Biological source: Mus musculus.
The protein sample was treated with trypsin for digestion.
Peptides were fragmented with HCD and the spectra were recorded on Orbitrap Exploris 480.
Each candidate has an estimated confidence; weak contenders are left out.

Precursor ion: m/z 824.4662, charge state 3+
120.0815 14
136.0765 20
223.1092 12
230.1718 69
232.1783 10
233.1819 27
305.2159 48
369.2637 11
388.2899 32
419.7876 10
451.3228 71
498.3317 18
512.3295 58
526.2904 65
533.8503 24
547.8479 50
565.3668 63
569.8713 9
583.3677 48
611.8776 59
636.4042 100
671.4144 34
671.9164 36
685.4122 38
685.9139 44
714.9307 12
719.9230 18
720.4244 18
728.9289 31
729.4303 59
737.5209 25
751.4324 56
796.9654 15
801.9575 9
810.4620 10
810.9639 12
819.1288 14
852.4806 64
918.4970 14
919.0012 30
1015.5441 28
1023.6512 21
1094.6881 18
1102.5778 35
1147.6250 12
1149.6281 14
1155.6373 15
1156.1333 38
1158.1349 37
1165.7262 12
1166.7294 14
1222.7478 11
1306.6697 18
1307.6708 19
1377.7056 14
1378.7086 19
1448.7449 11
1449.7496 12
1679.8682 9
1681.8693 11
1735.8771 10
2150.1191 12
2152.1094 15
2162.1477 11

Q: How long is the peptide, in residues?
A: 15 residues.

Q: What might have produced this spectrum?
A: (+304.21)-K(+304.21)TGQAAGFSYTDANK(+304.21), probability 99%

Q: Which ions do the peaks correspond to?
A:
451.3228	y1
565.3668	y2
636.4042	y3
751.4324	y4
852.4806	y5
1015.5441	y6
1102.5778	y7
1306.6697	y9
1377.7056	y10
1448.7449	y11
737.5209	b1
369.2637	b1²⁺
419.7876	b2²⁺
1023.6512	b4
512.3295	b4²⁺
1094.6881	b5
547.8479	b5²⁺
1165.7262	b6
583.3677	b6²⁺
1222.7478	b7
611.8776	b7²⁺
685.4122	b8²⁺
728.9289	b9²⁺
810.4620	b10²⁺
918.4970	b12²⁺
719.9230	b9-H2O²⁺
120.0815	F immonium
136.0765	Y immonium
305.2159	intact tag
685.9139	b8²⁺ 13C
720.4244	b9-H2O²⁺ 13C
810.9639	b10²⁺ 13C
919.0012	b12²⁺ 13C
1166.7294	b6 13C
1307.6708	y9 13C
1378.7086	y10 13C
1449.7496	y11 13C